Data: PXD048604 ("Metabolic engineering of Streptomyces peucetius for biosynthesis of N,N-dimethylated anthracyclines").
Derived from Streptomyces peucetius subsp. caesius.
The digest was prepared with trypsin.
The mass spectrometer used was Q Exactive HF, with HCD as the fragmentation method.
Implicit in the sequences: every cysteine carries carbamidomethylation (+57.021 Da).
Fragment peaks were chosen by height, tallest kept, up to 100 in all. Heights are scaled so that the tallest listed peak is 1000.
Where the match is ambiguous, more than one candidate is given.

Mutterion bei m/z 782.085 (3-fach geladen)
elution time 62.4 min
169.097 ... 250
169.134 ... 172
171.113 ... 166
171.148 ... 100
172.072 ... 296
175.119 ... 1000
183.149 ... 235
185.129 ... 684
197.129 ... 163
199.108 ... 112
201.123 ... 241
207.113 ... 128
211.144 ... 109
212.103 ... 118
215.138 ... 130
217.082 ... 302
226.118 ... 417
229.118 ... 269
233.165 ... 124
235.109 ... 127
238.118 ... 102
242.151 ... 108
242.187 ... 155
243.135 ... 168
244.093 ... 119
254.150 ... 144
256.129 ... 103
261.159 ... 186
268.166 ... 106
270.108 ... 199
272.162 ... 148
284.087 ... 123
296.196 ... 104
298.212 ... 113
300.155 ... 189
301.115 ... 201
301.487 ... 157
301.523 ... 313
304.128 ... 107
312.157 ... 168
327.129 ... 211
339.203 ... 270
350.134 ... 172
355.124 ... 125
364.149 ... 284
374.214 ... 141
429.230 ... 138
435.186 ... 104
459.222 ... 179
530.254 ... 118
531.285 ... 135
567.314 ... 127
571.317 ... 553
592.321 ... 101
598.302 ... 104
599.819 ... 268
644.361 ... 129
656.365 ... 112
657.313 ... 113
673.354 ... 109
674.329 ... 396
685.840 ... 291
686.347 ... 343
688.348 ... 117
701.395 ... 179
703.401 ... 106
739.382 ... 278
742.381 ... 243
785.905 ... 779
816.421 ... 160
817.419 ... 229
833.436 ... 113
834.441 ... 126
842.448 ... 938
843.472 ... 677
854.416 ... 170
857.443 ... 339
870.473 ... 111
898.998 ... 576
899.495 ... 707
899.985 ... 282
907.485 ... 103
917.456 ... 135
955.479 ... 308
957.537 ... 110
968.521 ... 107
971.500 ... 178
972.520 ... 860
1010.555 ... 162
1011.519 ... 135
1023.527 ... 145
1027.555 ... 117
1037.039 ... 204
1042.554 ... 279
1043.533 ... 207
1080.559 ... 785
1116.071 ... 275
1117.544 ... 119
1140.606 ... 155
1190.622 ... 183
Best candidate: LASEFLLSIGDRSPALPLCER
Est. probability: 99%
Modified residues: only the fixed ones; Elemental formula: C103H170N28O32S; Calculated monoisotopic mass: 2343.2257 Da; Explained intensity: 45%; Cleavages seen: 13 of 20; Observed mass: 2343.233 Da; Order taken from the database: G10-D11, S13-L16, P17-E20
Fragment ions: 175.12 (y1), 842.45 (y15(2+)), 972.52 (y17(2+)), 1080.56 (y19(2+)), 785.91 (y14(2+)), 899.50 (y16(2+)+i), 185.13 (b2), 843.47 (b8-H2O), 899.00 (y16(2+)), 674.33 (y5), 686.35 (y12(2+)+i), 685.84 (y12(2+)), 364.15 (int(SEF)), 1042.55 (y9), 1116.07 (y20(2+)), 599.82 (y10(2+)), 742.38 (y13(2+)), 1037.04 (y18(2+)), 272.16 (b3), 254.15 (b3-H2O), 530.25 (b5-H2O), 833.44 (y15-H2O(2+)), 657.31 (y5-NH3), 435.19 (int(ASEF)), 256.13 (int(SPA)), 238.12 (int(SPA-H2O))